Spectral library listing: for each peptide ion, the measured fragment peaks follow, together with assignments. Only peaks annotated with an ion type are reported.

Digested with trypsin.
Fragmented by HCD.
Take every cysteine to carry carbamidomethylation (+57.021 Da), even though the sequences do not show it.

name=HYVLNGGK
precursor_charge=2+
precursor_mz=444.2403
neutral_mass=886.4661
                  m/z    Relative intensity            Annotation
               72.082                    78                 Imm-V
               84.081                   204             Imm-K-NH3
               86.097                   219               Imm-L/I
               87.056                    47                 Imm-N
              101.108                    17                 Imm-K
              110.072                   999                 Imm-H
              129.102                   191                y1-H2O
              130.086                   114                y1-NH3
              136.076                    35                 Imm-Y
              147.113                   115                    y1
              185.165                    90            int(VL-CO)
              186.124                    20                y2-H2O
              204.135                    62                    y2
              213.159                    26               int(VL)
              228.135                    15               int(LN)
              235.143                    24            int(YV-CO)
              261.156                    96                    y3
              263.139                    39               int(YV)
              273.135                   196                    a2
              301.129                   210                    b2
              358.173                    40                y4-NH3
              375.199                    97                    y4
              382.188                    70                b3-H2O
              400.198                    55                    b3
              471.258                    24                y5-NH3
              488.283                    74                    y5
              513.282                    37                    b4
              570.326                    18                y6-NH3
              587.350                   112                    y6
              733.389                    14                y7-NH3
              750.415                   103                    y7
How sure: 99%

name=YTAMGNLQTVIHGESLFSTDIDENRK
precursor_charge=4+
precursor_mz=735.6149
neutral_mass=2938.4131
                  m/z    Relative intensity            Annotation
              237.122                   712                    a2
              247.108                   999                b2-H2O
              265.118                   457                    b2
              318.146                   651                b3-H2O
              336.155                   186                    b3
              546.303                   355                    y4
              661.329                   583                    y5
              774.416                   434                    y6
              805.890                   185                 y14^2
              825.085                   203                 y22^3
              825.425                   423             y22^3 13C
              874.419                   583                 y15^2
              990.491                   337                    y8
             1031.019                   354                 y18^2
             1077.524                   724                    y9
             1086.533                   269             y19-NH3^2
             1224.599                   342                   y10
             1610.770                   220                   y14
How sure: 99%

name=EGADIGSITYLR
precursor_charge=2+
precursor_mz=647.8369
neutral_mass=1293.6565
                  m/z    Relative intensity            Annotation
              102.056                   189                    a1
              136.076                   311                 Imm-Y
              159.077                    71                    a2
              169.061                    87                b2-H2O
              175.119                   327                    y1
              187.072                   212                    b2
              230.114                    86                    a3
              240.098                   123                b3-H2O
              244.093                    95              int(GAD)
              258.146                    68              int(IGS)
              355.125                   309                b4-H2O
              373.135                   116                    b4
              451.267                   109                    y3
              552.316                   127                    y4
              665.400                   114                    y5
              752.430                   179                    y6
              809.453                   999                    y7
              922.538                   161                    y8
             1037.565                   134                    y9
How sure: 99%

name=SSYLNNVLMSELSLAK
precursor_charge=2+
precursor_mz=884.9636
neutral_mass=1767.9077
                  m/z    Relative intensity            Annotation
              129.103                   103                y1-H2O
              130.086                    45                y1-NH3
              136.076                   999                 Imm-Y
              147.113                    85                    y1
              200.140                    46                y2-H2O
              201.124                    71                y2-NH3
              218.150                   155                    y2
              228.135                    71               int(LN)
              229.094                   125               int(NN)
              249.160                   126            int(YL-CO)
              251.103                    42               int(SY)
              277.156                    72               int(YL)
              320.125                   583                b3-H2O
              328.162                   114              int(NNV)
              330.166                    47              int(SEL)
              331.235                    84                    y3
              338.135                   289                    b3
              342.177                    79              int(LNN)
              348.123                    42              int(MSE)
              391.196                    47              int(YLN)
              418.266                   228                    y4
              433.210                    52                b4-H2O
              441.248                    77             int(LNNV)
              451.219                    69                    b4
              461.206                    44             int(LMSE)
              531.352                   127                    y5
              548.242                    60                b5-NH3
              660.393                    65                    y6
              662.280                   129                b6-NH3
              679.306                    42                    b6
              747.426                   287                    y7
              761.349                    72                b7-NH3
              778.366                    75                    b7
              878.474                   377                    y8
              891.468                    46                    b8
              991.549                   719                    y9
             1090.629                   193                   y10
             1204.666                   203                   y11
             1301.683                    72               y12-NH3
             1318.708                   308                   y12
How sure: 99%

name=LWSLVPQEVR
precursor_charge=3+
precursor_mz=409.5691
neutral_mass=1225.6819
                  m/z    Relative intensity            Annotation
               86.097                   801               Imm-L/I
              101.072                    85                 Imm-Q
              102.055                    63                 Imm-E
              112.087                    40             Imm-R-NH3
              158.093                   138                y1-NH3
              159.092                   249                 Imm-W
              173.129                   175            int(SL-CO)
              175.119                   396                    y1
              183.113                    44           int(SL-H2O)
              185.165                    57            int(LV-CO)
              198.124                    94            int(PQ-CO)
              201.124                   283               int(SL)
              213.160                    53               int(LV)
              226.119                   249               int(PQ)
              256.108                    95           int(WS-H2O)
              257.162                    82                y2-NH3
              272.175                   245                    a2
              274.119                    50               int(WS)
              274.188                   533                    y2
              300.168                   425                    b2
              306.161                   222              y5-NH3^2
              314.674                   561                  y5^2
              355.161                   111              int(PQE)
              369.192                   714                b3-H2O
              385.219                    54                y3-H2O
              387.203                   350                    b3
              403.230                   434                    y3
              472.291                    38                    a4
              482.278                   160                b4-H2O
              500.282                    45                    b4
              513.278                    51                y4-H2O
              514.263                   283                y4-NH3
              531.288                   550                    y4
              611.318                   104                y5-NH3
              628.341                   999                    y5
              727.410                    32                    y6
              927.524                    36                    y8
How sure: 99%